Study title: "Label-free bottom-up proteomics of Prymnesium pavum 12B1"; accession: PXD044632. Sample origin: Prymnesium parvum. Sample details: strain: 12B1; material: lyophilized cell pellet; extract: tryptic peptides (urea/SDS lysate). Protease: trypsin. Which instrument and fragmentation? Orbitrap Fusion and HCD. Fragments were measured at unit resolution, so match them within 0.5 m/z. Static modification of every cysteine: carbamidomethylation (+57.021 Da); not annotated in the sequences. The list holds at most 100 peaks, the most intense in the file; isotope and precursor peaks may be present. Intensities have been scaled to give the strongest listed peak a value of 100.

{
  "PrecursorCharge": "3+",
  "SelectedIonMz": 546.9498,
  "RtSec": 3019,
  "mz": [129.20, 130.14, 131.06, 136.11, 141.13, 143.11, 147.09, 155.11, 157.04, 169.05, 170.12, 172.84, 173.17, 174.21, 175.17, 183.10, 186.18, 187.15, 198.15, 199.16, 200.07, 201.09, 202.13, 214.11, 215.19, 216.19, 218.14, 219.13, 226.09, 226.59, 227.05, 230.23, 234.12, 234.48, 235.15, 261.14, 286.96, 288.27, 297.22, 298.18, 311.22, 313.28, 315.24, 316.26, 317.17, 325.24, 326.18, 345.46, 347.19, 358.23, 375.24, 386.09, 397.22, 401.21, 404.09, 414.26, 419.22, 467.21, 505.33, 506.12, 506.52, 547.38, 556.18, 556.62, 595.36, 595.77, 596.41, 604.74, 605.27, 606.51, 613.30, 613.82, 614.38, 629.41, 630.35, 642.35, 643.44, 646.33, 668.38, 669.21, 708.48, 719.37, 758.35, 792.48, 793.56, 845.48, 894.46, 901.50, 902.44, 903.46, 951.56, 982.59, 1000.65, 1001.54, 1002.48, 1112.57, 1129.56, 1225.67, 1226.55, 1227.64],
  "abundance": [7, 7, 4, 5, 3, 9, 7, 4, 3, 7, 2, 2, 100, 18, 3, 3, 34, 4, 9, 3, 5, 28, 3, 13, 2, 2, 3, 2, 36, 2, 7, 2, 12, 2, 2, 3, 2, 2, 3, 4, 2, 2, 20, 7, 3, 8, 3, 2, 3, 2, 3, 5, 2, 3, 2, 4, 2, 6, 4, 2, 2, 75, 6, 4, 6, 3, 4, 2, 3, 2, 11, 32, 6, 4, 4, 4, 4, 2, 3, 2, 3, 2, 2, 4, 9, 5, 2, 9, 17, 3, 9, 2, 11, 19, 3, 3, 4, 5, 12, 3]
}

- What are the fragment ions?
  129.20 y1-H2O, 147.09 y1, 173.17 a2, 201.09 b2, 216.19 y2-H2O, 234.12 y2, 297.22 b3-H2O, 298.18 b3-NH3, 315.24 b3, 347.19 y3, 397.22 b4-NH3, 414.26 b4, 505.33 y5, 613.30 y12(2+), 642.35 y6, 901.50 y9, 1000.65 y10, 1225.67 y12

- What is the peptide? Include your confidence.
  TVNVPQVGSDHTGLSK
Assignment confidence: near certain

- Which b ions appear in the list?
  b2, b3 and b4.

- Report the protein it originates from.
  V-type proton ATPase subunit D (AB1Y20_008742, A0AB34IR72), residues 112 to 127.

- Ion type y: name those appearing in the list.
  y1, y2, y3, y5, y6, y9, y10 and y12.

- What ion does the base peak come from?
  m/z 173.17 is labelled a2, which refers to the first 2 residues (TV), charge 1+, minus CO.